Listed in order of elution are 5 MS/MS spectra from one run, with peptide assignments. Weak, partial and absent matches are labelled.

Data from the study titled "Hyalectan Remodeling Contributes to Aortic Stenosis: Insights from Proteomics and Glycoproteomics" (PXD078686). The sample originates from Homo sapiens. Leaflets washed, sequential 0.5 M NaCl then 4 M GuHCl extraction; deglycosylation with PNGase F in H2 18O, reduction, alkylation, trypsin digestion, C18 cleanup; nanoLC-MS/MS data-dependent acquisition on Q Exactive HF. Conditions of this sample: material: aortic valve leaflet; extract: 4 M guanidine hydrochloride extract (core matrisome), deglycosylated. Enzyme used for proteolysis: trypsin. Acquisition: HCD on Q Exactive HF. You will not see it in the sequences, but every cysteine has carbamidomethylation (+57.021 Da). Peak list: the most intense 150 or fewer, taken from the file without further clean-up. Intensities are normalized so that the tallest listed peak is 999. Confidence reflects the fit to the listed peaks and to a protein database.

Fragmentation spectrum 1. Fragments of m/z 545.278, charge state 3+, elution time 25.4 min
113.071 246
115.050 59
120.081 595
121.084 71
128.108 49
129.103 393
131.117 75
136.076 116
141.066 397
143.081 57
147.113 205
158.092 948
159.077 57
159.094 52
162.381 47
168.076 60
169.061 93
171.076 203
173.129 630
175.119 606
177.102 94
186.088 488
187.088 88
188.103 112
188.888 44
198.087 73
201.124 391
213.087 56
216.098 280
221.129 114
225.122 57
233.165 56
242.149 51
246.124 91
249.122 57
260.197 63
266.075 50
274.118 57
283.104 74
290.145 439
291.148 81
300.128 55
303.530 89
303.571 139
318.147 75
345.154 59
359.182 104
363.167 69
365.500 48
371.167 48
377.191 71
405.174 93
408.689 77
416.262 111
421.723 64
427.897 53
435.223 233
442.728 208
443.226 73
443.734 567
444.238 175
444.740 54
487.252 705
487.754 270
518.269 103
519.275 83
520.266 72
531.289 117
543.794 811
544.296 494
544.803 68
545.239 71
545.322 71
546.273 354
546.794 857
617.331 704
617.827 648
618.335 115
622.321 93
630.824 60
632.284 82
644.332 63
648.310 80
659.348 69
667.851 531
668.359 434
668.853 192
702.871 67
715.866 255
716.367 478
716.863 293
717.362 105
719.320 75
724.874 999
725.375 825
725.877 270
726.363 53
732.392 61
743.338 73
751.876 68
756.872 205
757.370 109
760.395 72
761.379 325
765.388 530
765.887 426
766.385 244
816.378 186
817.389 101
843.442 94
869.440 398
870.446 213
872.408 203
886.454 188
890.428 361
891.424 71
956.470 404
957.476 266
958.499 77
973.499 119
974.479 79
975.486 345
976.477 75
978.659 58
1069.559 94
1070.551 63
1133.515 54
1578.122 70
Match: NANTFISPQQRW(ox)R
Match confidence: 0.70
Close rivals: -
Peak labels: 724.874 y11^2; 158.092 a2; 725.375 y11^2 13C; 487.252 y7^2; 617.331 y9^2; 617.827 y9^2 13C; 173.129 int IS-CO; 175.119 y1; 120.081 imm(F); 443.734 y6^2; 667.851 y10^2; 186.088 b2; 716.367 y11-NH3^2; 668.359 y10^2 13C; 956.470 y7-NH3; 869.440 y6-NH3; 201.124 int IS; 716.863 y11-NH3^2 13C; 216.098 int NT; 487.754 y7^2 13C; 725.877 y11^2 13C2; 957.476 y7-NH3 13C; 715.866 y11-H2O^2; 435.223 y6-NH3^2; 870.446 y6-NH3 13C; 886.454 y6; 444.238 y6^2 13C; 973.499 y7; 221.129 int TF-CO; 188.103 int NT-CO; 717.362 y11-NH3^2 13C2; 359.182 y2-H2O; 1069.559 y8-NH3; 169.061 b2-NH3; 283.104 b3-NH3; 198.087 int NT-H2O; 760.395 y12^2; 377.191 y2; 121.084 imm(F) 13C; 363.167 int NTF; 659.348 y10-NH3^2; 751.876 y12-NH3^2; 644.332 y4-NH3; 168.076 b2-H2O; 345.154 int NTF-H2O; 249.122 int TF; 300.128 b3; 444.740 y6^2 13C2; 159.094 a2 13C

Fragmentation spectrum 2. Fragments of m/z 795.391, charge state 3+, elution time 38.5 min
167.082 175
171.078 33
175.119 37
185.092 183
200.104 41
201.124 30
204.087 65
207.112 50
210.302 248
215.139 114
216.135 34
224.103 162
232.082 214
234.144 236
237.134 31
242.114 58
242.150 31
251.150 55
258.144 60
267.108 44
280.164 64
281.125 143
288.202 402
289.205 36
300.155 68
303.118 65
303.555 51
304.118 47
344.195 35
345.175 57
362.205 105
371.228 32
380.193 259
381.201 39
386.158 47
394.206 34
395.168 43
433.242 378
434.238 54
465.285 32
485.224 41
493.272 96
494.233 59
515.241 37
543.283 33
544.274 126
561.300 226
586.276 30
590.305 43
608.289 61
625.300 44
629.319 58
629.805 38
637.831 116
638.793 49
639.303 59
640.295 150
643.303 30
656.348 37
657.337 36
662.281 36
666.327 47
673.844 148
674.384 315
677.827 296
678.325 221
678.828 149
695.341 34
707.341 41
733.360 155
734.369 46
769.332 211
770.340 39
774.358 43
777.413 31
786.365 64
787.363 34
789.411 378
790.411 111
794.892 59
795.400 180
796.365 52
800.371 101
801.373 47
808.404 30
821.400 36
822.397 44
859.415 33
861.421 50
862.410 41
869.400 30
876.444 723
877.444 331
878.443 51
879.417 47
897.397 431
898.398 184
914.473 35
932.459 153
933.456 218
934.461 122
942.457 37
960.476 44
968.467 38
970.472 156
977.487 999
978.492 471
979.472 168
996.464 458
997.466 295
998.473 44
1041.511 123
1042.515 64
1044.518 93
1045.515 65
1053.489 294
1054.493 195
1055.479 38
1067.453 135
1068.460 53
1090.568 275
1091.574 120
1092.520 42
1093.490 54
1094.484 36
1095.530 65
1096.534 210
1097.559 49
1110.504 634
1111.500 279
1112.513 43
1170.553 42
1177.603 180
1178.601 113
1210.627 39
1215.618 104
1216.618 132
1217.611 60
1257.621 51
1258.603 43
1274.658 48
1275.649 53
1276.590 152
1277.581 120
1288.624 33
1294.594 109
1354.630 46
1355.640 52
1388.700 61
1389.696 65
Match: NN(deam)ATVHEQVGGPSLTSDLQAQSK via the M+2 peak
Match confidence: 0.65
Close rivals: N(deam)NATVHEQVGGPSLTSDLQAQSK via the M+2 peak - 0.25
Source protein: Vitronectin (VTN, P04004)
Residues: 85-107
Taxon: Homo sapiens
Peak labels for the leading candidate: 977.487 y9; 876.444 y8; 978.492 y9 13C; 789.411 y7; 433.242 y4; 877.444 y8 13C; 674.384 y6; 1090.568 y10; 234.144 y2; 561.300 y5; 1177.603 y11; 224.103 int GPS-H2O; 932.459 y18-H2O^2; 544.274 y5-NH3; 1091.574 y10 13C; 637.831 y12^2; 1178.601 y11 13C; 790.411 y7 13C; 362.205 y3; 1389.696 y14 13C; 1388.700 y14; 494.233 int VHEQ; 242.114 int GPS; 629.319 y12-NH3^2; 345.175 y3-NH3; 1257.621 y12-NH3; 878.443 y8 13C2; 1274.658 y12; 960.476 y9-NH3; 395.168 int HEQ; 657.337 y13-H2O^2; 344.195 y3-H2O; 216.135 y2-H2O; 543.283 y5-H2O; 859.415 y8-NH3

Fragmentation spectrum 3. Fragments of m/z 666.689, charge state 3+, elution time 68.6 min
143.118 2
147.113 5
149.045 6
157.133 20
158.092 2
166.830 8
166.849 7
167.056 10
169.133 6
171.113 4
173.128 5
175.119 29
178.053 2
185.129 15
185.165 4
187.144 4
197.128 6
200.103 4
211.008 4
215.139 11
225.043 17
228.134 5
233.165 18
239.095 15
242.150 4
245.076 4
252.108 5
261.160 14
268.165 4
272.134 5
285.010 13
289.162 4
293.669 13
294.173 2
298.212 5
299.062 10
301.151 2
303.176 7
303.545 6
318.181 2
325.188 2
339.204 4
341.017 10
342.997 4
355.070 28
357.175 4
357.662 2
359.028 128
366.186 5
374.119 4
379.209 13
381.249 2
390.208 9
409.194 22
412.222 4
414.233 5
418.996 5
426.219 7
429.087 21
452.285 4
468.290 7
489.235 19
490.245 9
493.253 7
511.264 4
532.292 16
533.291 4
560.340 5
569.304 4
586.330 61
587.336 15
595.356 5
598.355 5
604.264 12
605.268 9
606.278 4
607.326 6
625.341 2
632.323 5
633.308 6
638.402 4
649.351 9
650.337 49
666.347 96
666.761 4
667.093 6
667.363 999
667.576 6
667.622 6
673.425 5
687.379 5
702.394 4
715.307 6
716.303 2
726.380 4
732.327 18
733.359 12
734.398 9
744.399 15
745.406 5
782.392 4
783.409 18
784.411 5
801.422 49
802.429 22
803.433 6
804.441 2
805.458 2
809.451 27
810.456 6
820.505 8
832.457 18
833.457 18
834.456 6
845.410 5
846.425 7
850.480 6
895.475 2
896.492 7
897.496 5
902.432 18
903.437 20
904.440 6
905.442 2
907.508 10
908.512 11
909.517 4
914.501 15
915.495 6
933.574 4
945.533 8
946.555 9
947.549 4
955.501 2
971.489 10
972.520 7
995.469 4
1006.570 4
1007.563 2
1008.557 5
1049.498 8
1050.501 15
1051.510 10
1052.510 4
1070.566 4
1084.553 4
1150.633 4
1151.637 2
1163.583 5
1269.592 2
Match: AILTAQLDEELGGTPVQSR
Match confidence: 0.99
Close rivals: -
Monoisotopic mass: 1997.0429 Da
Matched intensity: 15%
Cleavages seen: 11 of 18
Source protein: Gelsolin (GSN, P06396)
Residues: 507-525
Taxon: Homo sapiens
Termini: one end was not made by the enzyme
Peak labels: 586.330 y5; 801.422 y8; 175.119 y1; 802.429 y8 13C; 157.133 a2; 783.409 y8-H2O; 185.129 b2; 914.501 y9; 744.399 y7; 587.336 y5 13C; 293.669 y5^2; 390.208 y3; 896.492 y9-H2O; 803.433 y8 13C2; 784.411 y8-H2O 13C; 414.233 int LTAQ; 687.379 y6; 228.134 int LGG; 745.406 y7 13C; 298.212 b3; 598.355 b6; 897.496 y9-H2O 13C; 569.304 y5-NH3; 374.119 int DEE; 357.175 int QLD; 1084.553 b10; 452.285 b5-H2O; 412.222 int PVQS; 381.249 b4-H2O; 301.151 int TAQ; 955.501 b9; 325.188 int PVQ; 158.092 y1-NH3; 804.441 y8 13C3; 294.173 y5^2 13C

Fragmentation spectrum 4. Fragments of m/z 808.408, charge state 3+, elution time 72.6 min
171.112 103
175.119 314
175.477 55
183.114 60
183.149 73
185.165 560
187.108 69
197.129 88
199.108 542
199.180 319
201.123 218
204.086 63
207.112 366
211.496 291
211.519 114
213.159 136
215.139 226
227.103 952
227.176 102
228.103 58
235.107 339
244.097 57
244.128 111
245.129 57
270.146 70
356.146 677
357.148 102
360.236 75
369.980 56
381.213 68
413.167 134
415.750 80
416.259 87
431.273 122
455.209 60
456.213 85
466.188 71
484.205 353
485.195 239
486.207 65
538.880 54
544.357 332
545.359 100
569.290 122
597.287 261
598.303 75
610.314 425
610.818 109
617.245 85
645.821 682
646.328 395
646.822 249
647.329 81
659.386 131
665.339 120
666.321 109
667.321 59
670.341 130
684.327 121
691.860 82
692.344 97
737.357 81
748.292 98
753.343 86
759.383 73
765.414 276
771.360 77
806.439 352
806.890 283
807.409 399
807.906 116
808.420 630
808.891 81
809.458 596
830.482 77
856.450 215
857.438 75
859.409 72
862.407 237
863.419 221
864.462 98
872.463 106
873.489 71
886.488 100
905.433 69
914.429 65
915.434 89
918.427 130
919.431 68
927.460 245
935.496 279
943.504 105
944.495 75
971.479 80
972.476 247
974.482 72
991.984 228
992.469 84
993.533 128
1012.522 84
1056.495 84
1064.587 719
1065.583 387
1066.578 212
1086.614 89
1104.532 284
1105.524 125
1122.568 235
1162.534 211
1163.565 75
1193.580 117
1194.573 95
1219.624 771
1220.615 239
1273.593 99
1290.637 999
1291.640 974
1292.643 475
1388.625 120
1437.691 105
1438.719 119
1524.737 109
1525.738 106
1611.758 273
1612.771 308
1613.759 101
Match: VIPEEGAISSFPEEEFDLAGRK via the M+3 peak
Match confidence: 0.99
Close rivals: -
Monoisotopic mass: 2419.1907 Da
Matched intensity: 36%
Cleavages seen: 12 of 21
Source protein: Fibronectin type III domain-containing protein 1 (FNDC1, Q4ZHG4)
Residues: 1587-1608
Taxon: Homo sapiens
Peak labels: 1290.637 y11; 1291.640 y11 13C; 645.821 y11^2; 356.146 int PEE; 185.165 a2; 1292.643 y11 13C2; 807.409 prec^3; 646.328 y11^2 13C; 484.205 int PEEGA; 806.439 y7; 544.357 y5; 1612.771 y14 13C; 1104.532 y20^2; 935.496 y8; 1611.758 y14; 597.287 y10^2; 213.159 b2; 413.167 int PEEG; 659.386 y6; 431.273 y4; 1193.580 y10; 1524.737 y13; 1525.738 y13 13C; 1437.691 y12; 357.148 int PEE 13C; 545.359 y5 13C; 1273.593 y11-NH3; 1194.573 y10 13C; 360.236 y3

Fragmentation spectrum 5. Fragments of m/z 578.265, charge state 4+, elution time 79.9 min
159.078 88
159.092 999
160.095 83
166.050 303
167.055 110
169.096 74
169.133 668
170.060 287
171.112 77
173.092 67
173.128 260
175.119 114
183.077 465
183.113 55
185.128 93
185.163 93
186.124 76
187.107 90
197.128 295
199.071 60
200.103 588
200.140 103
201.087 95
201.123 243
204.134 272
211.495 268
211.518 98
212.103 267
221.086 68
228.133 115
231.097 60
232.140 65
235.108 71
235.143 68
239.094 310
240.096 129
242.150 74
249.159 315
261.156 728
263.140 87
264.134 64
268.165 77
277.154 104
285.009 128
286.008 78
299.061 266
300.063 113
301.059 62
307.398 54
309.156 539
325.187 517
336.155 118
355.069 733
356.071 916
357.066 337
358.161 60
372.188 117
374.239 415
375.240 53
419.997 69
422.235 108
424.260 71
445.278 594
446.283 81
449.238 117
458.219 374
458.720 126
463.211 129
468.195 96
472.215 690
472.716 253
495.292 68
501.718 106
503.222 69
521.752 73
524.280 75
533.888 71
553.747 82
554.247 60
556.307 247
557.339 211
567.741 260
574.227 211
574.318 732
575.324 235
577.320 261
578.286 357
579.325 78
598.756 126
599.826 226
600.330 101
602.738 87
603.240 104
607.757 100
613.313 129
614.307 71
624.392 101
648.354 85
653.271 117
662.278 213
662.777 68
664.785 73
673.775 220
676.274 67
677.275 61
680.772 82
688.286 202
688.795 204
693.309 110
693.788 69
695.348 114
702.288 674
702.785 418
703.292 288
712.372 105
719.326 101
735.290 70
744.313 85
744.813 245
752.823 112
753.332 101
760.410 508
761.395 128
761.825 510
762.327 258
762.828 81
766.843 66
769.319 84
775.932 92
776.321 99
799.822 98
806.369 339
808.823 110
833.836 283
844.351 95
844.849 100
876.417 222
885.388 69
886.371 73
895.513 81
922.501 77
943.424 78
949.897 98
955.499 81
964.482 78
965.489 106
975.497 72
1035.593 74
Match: AQPVQVAEGSEPDGFWEALGGK + a calcium ion in place of two protons (+37.947 Da) (site open)
Match confidence: 0.90
Close rivals: -
Source protein: Gelsolin (GSN, P06396)
Residues: 627-648
Taxon: Homo sapiens
Peak labels: 159.092 imm(W); 574.318 y6; 261.156 y3; 445.278 y5; 200.103 b2; 325.187 int QPV; 760.410 y7; 183.077 b2-NH3; 374.239 y4; 204.134 y2; 556.307 y6-H2O; 575.324 y6 13C; 598.756 y11-H2O^2; 372.188 y7-NH3^2; 228.133 int LGG; 808.823 y15^2; 607.757 y11^2; 844.849 y16^2 13C; 799.822 y15-H2O^2; 844.351 y16^2; 187.107 y2-NH3; 744.313 y14^2; 160.095 imm(W) 13C; 446.283 y5 13C; 964.482 y9; 186.124 y2-H2O; 524.280 b5; 242.150 int ALG; 735.290 y14-H2O^2; 495.292 int PVQVA; 375.240 y4 13C